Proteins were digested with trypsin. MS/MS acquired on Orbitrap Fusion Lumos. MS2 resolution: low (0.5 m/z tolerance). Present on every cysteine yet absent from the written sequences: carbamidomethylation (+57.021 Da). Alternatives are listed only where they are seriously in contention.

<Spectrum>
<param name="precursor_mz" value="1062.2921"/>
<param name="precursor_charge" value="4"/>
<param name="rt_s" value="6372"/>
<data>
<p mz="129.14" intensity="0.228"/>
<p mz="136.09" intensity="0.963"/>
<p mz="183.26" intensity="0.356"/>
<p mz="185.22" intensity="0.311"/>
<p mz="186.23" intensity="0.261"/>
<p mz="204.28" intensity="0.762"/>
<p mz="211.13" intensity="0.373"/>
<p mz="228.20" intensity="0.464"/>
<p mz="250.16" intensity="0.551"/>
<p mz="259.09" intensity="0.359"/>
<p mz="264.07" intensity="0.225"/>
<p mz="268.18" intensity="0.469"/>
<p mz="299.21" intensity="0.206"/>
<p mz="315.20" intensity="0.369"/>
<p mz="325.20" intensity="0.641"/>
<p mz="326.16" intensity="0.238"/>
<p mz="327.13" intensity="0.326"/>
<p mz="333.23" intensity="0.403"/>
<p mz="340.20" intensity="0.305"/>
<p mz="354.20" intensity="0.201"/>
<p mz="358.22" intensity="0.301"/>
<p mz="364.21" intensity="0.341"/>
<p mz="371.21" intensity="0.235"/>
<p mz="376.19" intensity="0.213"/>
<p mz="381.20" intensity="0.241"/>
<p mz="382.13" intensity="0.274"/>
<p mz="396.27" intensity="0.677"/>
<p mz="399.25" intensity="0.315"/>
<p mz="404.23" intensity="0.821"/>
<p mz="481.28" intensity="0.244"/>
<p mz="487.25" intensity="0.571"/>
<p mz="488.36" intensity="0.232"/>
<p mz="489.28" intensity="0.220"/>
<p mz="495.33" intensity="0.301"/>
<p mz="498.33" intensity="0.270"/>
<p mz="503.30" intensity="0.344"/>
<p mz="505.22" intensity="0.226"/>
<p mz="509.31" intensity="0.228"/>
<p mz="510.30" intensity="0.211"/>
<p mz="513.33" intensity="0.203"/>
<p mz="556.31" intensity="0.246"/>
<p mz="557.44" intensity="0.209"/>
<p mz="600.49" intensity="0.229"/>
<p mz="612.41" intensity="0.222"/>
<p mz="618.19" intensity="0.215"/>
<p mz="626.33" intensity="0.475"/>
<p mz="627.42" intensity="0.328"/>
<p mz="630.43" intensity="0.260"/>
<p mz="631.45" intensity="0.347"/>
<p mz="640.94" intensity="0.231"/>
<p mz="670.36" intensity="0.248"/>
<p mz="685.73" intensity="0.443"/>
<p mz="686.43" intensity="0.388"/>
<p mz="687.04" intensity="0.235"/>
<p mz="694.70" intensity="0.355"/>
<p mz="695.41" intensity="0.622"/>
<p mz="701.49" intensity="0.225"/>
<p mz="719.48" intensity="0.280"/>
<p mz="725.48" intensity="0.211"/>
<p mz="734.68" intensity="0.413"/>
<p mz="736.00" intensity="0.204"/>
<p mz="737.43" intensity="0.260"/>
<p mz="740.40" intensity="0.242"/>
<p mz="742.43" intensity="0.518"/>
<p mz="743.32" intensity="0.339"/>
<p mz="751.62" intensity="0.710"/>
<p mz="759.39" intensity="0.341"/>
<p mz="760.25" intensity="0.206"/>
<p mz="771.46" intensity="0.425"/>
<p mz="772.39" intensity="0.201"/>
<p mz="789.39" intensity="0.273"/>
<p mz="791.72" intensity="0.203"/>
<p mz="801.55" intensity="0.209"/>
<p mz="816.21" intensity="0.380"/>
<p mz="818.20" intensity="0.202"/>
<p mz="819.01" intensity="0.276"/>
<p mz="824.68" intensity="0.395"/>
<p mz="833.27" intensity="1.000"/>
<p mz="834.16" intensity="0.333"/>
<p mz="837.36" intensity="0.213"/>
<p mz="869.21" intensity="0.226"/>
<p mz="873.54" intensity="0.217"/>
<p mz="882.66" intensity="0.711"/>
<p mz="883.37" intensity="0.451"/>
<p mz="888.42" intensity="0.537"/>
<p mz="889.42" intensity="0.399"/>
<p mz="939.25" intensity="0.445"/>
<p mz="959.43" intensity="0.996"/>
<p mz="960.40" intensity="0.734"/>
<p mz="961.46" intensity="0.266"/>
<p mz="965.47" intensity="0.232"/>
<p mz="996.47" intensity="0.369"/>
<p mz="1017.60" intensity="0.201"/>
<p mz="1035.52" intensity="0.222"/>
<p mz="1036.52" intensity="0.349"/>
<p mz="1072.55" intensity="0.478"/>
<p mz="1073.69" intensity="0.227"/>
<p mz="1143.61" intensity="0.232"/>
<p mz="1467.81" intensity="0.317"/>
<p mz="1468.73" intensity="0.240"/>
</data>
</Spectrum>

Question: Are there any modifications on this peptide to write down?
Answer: Yes, it bears oxidation on M4.

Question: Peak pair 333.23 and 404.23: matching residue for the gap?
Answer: The gap is 71.00, which matches alanine (A), residue mass 71.04.

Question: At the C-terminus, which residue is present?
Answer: Lysine (K)

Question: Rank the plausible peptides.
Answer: EEVM(+15.99)LTCRPGQALYVINPSTLVQYPLNAIAEQQVAEGK
Match confidence: firm

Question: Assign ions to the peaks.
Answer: 204.28 [y2], 333.23 [y3], 404.23 [y4], 503.30 [y5], 631.45 [y6], 759.39 [y7], 888.42 [y8], 959.43 [y9], 1072.55 [y10], 1143.61 [y11], 1467.81 [y14], 1036.52 [y19²⁺], 259.09 [b2], 358.22 [b3], 505.22 [b4], 618.19 [b5], 719.48 [b6], 1035.52 [b8], 751.62 [b13²⁺], 882.66 [b15²⁺], 939.25 [b16²⁺], 129.14 [y1-H2O], 136.09 [imm Y], 760.25 [y7 13C], 960.40 [y9 13C], 1073.69 [y10 13C], 1468.73 [y14 13C]